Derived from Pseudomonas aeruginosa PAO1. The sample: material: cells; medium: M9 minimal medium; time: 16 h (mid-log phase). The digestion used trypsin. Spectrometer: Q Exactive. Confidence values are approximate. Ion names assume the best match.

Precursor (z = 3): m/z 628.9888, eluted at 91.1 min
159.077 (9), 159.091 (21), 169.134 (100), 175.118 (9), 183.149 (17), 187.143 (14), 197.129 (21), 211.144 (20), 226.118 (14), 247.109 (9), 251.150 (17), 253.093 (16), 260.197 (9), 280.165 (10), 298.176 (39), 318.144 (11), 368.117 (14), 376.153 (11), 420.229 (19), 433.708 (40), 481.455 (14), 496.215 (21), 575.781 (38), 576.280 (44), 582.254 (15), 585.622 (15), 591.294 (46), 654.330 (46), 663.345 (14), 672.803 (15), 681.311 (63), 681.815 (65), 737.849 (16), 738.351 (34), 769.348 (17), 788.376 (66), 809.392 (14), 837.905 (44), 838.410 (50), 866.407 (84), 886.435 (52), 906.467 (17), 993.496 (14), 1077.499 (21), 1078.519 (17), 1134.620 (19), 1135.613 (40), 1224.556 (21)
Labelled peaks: 260.20: y2 +LK, 420.23: y3 +C[+57.0215], 654.33: y5 +YA, 769.35: y6 +D, 866.41: y7 +P, 433.71: y7^2, 1224.56: y10 +DDK, 681.31: y11^2 +H, 737.85: y12^2 +L, 788.38: y13^2 +T, 837.91: y14^2 +V, 886.44: y15^2 +P, 591.29: y15^3, 211.14: b2 +IP, 672.80: y11-17^2, 183.15: a2, 280.17: int. PVT-18, 298.18: int. PVT, 368.12: int. HDD, 376.15: int. PDY, 496.22: int. HDDK, 663.35: int. PVTLHD, 681.82: y11^2 13C, 838.41: y14^2 13C
Best match: IPVTLHDDKPDYAC[+57.0215]LK
Confidence: confident, 99%
Calculated mass: 1883.9451 Da | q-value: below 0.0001 | Source protein: Electron transfer flavoprotein-ubiquinone oxidoreductase (PA2953, Q9HZP5) | Residues: 417-432 | Protein's organism: Pseudomonas aeruginosa | Order taken from the database: D7-K9, Y12-A13, L15-K16